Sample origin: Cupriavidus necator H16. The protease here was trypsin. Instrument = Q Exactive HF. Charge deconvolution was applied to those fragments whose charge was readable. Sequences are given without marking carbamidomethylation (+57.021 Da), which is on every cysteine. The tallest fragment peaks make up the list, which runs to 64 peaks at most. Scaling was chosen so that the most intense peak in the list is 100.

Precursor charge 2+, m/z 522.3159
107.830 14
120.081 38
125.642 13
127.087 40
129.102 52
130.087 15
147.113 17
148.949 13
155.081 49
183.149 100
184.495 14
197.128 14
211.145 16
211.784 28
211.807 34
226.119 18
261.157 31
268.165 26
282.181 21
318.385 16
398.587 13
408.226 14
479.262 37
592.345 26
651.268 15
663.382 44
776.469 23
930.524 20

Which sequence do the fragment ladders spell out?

Given a precursor m/z of 522.3159 and a charge of 2+, the neutral mass equals 1042.617 Da.

y ladder, starting at 19.018 for water plus a proton, read from the C-terminus:
y1 147.113: +128.095 = K
y2 261.157: +114.044 = N
y3 408.226: +147.069 = F
y4 479.262: +71.036 = A
y5 592.345: +113.083 = L/I
y6 663.382: +71.037 = A
y7 776.469: +113.087 = L/I
Whole peptide (MH+) minus the last y ion: 267.16 = a gap of unknown composition

Sequence with mass gaps: (267.16 Da)LALAFNK. Leu and Ile weigh the same, so both are written L.

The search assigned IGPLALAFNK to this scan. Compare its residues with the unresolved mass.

IGP weighs 267.158, for the gap of 267.16.
Whole peptide: calculated 1042.618 Da, measured 1042.617.

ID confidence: 0.99
Explained peaks: 129.10 = y1-H2O | 663.38 = y6 | 120.08 = immonium F | 479.26 = y4 | 261.16 = y2 | 268.17 = b3 | 592.35 = y5 | 776.47 = y7 | 282.18 = int(PLA) | 147.11 = y1 | 130.09 = y1-NH3 | 408.23 = y3